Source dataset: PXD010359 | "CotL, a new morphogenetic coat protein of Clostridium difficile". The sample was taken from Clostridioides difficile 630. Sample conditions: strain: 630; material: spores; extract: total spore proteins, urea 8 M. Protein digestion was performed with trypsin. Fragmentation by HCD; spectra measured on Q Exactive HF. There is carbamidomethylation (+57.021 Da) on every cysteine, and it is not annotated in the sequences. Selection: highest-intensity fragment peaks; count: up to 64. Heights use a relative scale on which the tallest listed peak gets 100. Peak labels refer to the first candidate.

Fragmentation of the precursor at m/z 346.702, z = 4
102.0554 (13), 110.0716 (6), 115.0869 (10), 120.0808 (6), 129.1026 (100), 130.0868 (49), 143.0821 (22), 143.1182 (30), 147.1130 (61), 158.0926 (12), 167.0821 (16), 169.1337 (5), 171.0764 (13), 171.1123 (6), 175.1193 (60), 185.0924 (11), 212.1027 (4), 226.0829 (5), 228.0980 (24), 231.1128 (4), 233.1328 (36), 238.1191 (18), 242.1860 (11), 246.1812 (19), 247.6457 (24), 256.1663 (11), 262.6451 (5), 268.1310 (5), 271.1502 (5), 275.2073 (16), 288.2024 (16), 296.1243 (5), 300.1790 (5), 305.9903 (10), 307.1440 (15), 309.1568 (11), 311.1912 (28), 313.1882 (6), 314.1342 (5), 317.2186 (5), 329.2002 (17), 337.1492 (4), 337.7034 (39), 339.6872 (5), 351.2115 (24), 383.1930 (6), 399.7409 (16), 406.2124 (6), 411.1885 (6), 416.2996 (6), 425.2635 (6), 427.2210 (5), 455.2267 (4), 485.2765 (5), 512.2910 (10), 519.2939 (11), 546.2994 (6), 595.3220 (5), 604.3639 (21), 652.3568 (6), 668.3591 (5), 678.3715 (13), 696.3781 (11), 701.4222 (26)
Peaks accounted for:
ion	m/z
y1 +K	147.1130
y2 +K	275.2073
y5 +SEI	604.3639
y6 +P	701.4222
y6 2+	351.2115
y7 2+ +P	399.7409
b2 +LK	242.1860
b4 +EN	485.2765
y1-H2O	129.1026
y1-NH3	130.0868
b10-H2O 2+	546.2994
int. PSE-H2O	296.1243
int. PSE	314.1342
int. TPPS	383.1930
int. PPSE	411.1885
int. PSEI	427.2210
immonium E	102.0554
Call: LKENTPPSEIKK
Posterior probability: 99%
Could also be: none close
Modified residues: none; Calculated monoisotopic mass: 1382.7769 Da; Matched intensity: 38%; Backbone bonds with an ion: 7 of 11; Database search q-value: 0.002; Precursor neutral mass: 1382.779 Da